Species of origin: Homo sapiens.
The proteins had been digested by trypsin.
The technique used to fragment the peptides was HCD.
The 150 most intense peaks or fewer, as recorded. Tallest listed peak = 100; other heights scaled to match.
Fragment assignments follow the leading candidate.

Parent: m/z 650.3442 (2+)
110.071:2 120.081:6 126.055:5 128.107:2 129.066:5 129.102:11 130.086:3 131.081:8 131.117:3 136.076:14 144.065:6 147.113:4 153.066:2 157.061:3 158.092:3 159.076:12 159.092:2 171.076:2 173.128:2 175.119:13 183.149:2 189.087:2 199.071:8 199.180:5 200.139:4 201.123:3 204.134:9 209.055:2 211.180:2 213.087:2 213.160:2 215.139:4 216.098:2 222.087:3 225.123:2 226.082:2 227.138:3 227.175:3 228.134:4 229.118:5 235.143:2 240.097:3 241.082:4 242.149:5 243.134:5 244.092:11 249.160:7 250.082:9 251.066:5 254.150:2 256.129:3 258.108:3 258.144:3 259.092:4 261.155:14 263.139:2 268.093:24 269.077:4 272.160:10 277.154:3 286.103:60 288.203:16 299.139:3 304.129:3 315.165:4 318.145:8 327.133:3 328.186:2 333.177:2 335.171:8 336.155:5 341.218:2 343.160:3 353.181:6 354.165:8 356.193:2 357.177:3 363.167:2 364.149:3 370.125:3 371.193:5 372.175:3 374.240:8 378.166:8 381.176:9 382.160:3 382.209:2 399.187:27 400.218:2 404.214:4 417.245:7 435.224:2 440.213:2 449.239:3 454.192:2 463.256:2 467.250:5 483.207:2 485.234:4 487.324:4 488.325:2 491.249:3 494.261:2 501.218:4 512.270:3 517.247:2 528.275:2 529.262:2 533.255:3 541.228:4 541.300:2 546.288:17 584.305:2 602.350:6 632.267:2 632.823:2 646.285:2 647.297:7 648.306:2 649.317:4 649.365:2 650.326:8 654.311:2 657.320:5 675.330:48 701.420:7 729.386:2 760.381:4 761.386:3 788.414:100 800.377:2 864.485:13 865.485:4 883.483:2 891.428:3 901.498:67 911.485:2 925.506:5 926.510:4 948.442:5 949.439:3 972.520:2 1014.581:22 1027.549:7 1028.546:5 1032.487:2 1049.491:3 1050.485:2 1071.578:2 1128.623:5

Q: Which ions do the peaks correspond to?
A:
175.119: y1
288.203: y2
417.245: y3
546.288: y4
675.330: y5
788.414: y6
901.498: y7
1014.581: y8
1128.623: y9
286.103: b2
399.187: b3
512.270: b4
158.092: y1-17
400.218: y3-17
528.275: y4-18
529.262: y4-17
657.320: y5-18
883.483: y7-18
268.093: b2-18
269.077: b2-17
381.176: b3-18
382.160: b3-17
494.261: b4-18
144.065: a1
258.108: a2
371.193: a3
199.180: int. LL-28
200.139: int. NL-28
215.139: int. LE-28
225.123: int. LE-18
227.175: int. LL
228.134: int. NL
241.082: int. EE-18
243.134: int. LE
259.092: int. EE
341.218: int. NLL
354.165: int. LEE-18
372.175: int. LEE
501.218: int. LEEE

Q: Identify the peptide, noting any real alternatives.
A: (ac)-ENLLLEEELR 0.99

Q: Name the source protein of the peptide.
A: Synemin (SYNM, O15061), residues 35 to 44.

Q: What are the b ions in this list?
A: b2, b3 and b4.